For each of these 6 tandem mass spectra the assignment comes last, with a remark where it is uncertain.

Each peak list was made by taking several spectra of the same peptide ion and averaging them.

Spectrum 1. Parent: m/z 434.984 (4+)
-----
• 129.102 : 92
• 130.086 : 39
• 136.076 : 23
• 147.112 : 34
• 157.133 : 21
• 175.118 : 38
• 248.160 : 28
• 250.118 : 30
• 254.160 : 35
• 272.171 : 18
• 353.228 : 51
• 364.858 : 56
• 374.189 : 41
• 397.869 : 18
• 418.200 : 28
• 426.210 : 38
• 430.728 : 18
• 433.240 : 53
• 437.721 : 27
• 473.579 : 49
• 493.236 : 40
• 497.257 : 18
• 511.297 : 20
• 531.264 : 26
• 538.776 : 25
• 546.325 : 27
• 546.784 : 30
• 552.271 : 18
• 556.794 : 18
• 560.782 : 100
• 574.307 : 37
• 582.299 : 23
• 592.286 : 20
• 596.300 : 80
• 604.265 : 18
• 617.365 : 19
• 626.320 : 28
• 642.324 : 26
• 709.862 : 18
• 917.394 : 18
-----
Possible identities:
#1 RPVTGN[+0.9840]NRSHALNATK (60%)
#2 RPVTGNN[+0.9840]RSHALNATK (35%)
Protein: Large ribosomal subunit protein bL28 (rpmB, P0A7M2)
Fragment annotation, taking the likeliest candidate: 147.112: y1, 248.160: y2, 433.240: y4, 546.325: y5, 617.365: y6, 642.324: y12^2+, 254.160: b2, 353.228: b3, 511.297: b5, 626.320: b6, 560.782: b10^2+, 374.189: b10^3+, 596.300: b11^2+, 397.869: b11^3+, 709.862: b13^2+, 473.579: b13^3+, 497.257: b14^3+, 129.102: y1-H2O, 130.086: y1-NH3, 552.271: b10-NH3^2+, 430.728: precursor-NH3^4+

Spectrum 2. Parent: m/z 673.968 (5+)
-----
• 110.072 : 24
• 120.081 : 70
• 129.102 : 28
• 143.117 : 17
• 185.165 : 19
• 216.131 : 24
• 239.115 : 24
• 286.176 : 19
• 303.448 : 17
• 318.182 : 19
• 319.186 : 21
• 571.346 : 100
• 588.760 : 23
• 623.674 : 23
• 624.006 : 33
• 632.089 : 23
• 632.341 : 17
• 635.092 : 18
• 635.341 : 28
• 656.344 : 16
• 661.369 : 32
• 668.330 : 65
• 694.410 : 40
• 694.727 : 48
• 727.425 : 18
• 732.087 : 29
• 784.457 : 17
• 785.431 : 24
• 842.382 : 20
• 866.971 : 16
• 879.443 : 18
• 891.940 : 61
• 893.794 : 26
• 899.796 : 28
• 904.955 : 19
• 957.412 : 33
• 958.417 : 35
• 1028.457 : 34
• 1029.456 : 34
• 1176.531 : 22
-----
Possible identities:
#1 RIVERDAIQTLIAHDHLVIC[+57.0215]NGGGGVPVVEK (90%)
Stretches of unproven order: R1-H16, V18-I19, N21-G23, G24-V26, P27-K31
Fragment annotation: 571.346: y5, 286.176: y5^2+, 784.457: y8, 623.674: b16^3+, 661.369: b17^3+, 732.087: b19^3+, 785.431: b20^3+, 129.102: y1-H2O, 110.072: imm. H, 624.006: b16^3+ 13C

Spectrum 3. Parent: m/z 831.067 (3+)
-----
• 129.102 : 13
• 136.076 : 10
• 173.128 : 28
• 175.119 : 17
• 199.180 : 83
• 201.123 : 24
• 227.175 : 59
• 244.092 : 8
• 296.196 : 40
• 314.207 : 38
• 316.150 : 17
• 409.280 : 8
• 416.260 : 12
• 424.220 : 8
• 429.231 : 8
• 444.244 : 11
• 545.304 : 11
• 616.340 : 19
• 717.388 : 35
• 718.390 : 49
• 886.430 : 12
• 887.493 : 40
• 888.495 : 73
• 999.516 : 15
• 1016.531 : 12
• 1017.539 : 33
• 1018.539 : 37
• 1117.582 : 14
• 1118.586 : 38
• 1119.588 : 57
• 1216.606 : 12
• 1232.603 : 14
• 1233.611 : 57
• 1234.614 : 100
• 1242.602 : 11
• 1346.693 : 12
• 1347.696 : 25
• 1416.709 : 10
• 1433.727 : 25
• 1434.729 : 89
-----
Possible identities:
#1 SDKLPEYTTDVN[+0.9840]QLYDALYNK (90%)
Stretches of unproven order: S1-L4, P5-V11, N12-Q13, Y15-L18, Y19-K21
Fragment annotation: 424.220: y3, 886.430: y7, 999.516: y8, 1242.602: y10, 444.244: b4, 129.102: y1-H2O, 136.076: imm. Y

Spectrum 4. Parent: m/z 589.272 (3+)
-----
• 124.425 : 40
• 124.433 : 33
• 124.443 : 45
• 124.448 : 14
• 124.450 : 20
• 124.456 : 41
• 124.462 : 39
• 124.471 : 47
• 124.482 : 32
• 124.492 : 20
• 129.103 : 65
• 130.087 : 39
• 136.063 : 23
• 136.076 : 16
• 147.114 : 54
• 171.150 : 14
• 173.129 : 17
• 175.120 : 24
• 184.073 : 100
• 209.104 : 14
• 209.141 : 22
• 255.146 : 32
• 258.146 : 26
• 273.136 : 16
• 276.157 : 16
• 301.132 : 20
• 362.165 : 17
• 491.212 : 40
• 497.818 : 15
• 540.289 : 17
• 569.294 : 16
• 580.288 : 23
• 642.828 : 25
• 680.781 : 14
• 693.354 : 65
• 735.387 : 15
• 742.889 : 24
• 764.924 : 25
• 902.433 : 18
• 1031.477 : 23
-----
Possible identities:
#1 S[+79.9663]GGVTFAARPQDHSQK (90%)
Protein: Large ribosomal subunit protein uL4 (rplD, P60723)
Stretches of unproven order: S1-G3, A7-Q15
Fragment annotation: 147.114: y1, 569.294: y10^2+, 642.828: y11^2+, 693.354: y12^2+, 742.889: y13^2+, 129.103: y1-H2O, 130.087: y1-NH3, 258.146: y2-NH3, 184.073: b3-H3PO4

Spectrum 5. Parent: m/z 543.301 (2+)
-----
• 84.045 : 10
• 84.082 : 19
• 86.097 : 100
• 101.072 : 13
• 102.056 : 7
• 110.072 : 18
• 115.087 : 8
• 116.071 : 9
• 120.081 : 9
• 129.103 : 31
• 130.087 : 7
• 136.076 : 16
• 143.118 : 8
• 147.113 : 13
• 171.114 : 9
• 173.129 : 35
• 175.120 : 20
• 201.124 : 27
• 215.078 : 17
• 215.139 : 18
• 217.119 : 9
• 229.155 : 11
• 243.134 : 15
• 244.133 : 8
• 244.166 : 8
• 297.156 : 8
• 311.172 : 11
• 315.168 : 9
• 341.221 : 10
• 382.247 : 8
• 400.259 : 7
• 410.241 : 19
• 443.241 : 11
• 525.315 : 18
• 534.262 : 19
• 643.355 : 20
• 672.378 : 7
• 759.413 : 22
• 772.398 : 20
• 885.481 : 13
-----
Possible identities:
#1 SIIEVTGNPR (99%)
Stretches of unproven order: S1-I2, E4-P9
Fragment annotation: 175.120: y1, 772.398: y7, 885.481: y8, 201.124: b2, 173.129: a2, 84.045: imm. E-H2O, 86.097: imm. L/I, 102.056: imm. E

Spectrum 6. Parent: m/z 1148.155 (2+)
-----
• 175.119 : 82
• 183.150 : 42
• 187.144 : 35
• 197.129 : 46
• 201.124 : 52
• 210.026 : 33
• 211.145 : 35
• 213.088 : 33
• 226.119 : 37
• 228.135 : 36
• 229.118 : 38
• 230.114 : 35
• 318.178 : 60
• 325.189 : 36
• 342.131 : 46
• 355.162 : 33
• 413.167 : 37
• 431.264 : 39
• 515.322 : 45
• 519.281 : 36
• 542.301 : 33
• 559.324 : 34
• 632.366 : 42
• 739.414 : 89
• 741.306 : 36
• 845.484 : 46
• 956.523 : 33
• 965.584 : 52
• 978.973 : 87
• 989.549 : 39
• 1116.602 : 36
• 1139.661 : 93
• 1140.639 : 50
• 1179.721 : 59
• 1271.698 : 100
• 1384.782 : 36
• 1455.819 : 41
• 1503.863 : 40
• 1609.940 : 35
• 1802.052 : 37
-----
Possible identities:
#1 RPAVLSDLLTITSQLQQLNGK (90%)
Protein: Long-chain acyl-CoA thioesterase FadM (fadM, P77712)
Stretches of unproven order: R1-D7, T10-I11, T12-Q16, N19-K21
Fragment annotation: 318.178: y3, 431.264: y4, 559.324: y5, 1116.602: y10, 739.414: b7, 965.584: b9, 1179.721: b11, 542.301: y5-NH3, 632.366: b12-NH3^2+, 1139.661: precursor-NH3^2+

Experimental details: Sampled organism(s): Escherichia coli. Spectra were acquired by HCD fragmentation.